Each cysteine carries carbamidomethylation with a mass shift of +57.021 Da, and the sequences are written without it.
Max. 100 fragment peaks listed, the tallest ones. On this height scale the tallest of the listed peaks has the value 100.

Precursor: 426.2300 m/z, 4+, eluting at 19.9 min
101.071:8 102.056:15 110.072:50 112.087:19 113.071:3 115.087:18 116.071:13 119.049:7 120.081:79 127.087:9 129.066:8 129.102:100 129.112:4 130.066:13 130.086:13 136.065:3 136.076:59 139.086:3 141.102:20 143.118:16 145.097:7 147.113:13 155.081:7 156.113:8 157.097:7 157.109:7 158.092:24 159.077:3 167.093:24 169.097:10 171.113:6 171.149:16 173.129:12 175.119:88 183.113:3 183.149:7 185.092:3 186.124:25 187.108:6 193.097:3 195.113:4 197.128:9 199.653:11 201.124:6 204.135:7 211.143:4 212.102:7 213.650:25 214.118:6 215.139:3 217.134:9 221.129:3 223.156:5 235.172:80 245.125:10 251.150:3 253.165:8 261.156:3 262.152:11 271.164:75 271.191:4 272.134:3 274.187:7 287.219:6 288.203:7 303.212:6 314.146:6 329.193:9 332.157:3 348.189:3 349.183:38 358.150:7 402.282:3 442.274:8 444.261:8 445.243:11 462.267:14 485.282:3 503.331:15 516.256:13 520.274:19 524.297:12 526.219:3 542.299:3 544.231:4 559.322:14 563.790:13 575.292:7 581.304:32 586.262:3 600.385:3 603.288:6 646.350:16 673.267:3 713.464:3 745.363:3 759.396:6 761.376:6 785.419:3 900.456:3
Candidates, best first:
- LRRDPFRDSPLSSR (90%)
Error: -9.5 ppm; Matched intensity: 42%; Cleavages seen: 9 of 13; Protein match: Heat shock protein beta-8 (HSPB8, Q9UJY1); Species: Homo sapiens; Order not fixed by the main ion series: L1-R3, P5-R7
Ion assignments: 175.119 (y1), 120.081 (F immonium), 271.164 (b4++), 349.183 (y3), 581.304 (y10++), 213.650 (b3++), 158.092 (y1-NH3), 520.274 (b8-NH3++), 112.087 (R-NH3 immonium), 646.350 (y6), 462.267 (y4), 559.322 (y5), 563.790 (b9-NH3++), 516.256 (RDPF internal), 524.297 (b4-NH3), 445.243 (y4-NH3), 262.152 (y2), 245.125 (y2-NH3), 127.087 (b2-NH3++), 253.165 (b2-NH3), 444.261 (y4-H2O), 157.109 (y1-H2O), 603.288 (PFRDS internal), 761.376 (y7), 129.112 (R immonium), 900.456 (y8-NH3), 542.299 (y5-NH3), 332.157 (y3-NH3)

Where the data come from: Organism of origin: Homo sapiens. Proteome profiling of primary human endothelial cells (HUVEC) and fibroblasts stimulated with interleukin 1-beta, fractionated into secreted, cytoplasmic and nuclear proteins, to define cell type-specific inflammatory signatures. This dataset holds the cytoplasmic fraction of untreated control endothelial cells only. The sample: strain: HUVEC (primary human umbilical vein endothelial cells); material: endothelial cells; extract: cytoplasmic protein fraction; treatment: untreated control; method: Q Exactive, data-dependent acquisition, label-free. The peptides result from digestion with trypsin. Note that fragmentation was by HCD.